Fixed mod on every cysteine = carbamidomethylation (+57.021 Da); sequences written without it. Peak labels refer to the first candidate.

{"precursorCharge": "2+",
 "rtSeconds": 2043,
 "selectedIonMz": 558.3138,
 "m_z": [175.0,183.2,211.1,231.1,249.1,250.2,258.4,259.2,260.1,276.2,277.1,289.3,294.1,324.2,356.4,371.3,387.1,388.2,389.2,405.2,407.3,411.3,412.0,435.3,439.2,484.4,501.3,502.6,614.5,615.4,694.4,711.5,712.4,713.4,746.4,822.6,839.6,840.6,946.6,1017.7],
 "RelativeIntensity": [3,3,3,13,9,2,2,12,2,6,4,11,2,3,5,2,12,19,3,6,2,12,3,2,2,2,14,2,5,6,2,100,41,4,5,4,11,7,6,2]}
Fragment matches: 175.0 y1 | 289.3 y3 | 501.3 y5 | 614.5 y6 | 711.5 y7 | 356.4 y7^2+ | 839.6 y8 | 405.2 b3 | 615.4 b5 | 371.3 y4-17 | 694.4 y7-17 | 822.6 y8-17 | 259.2 b2-18 | 387.1 b3-18 | 388.2 b3-17 | 249.1 a2 | 389.2 b3-17 iso1 | 712.4 y7 iso1 | 840.6 y8 iso1
ID: EFQPLIVGGR
Match confidence: 0.99
Could also be: none close
Precursor mass error: -0.4 ppm
Share of listed intensity explained: 77%
Bonds covered: 6 of 9
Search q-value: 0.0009
Order taken from the database: E1-F2, I6-V7

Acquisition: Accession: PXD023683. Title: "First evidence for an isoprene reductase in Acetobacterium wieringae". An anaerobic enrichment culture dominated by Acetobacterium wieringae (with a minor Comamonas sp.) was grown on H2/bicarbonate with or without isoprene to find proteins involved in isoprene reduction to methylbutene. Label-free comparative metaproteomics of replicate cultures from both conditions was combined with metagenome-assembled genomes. Sample conditions: organism: enrichment culture (Acetobacterium wieringae and Comamonas sp.); material: cells; medium: H2/bicarbonate minimal medium; treatment: isoprene; time: 10 days. Proteins were proteolysed with trypsin. Instrument used: Orbitrap Fusion Lumos. Fragmentation used: HCD. Low-resolution MS/MS; allow 0.5 m/z on fragment masses.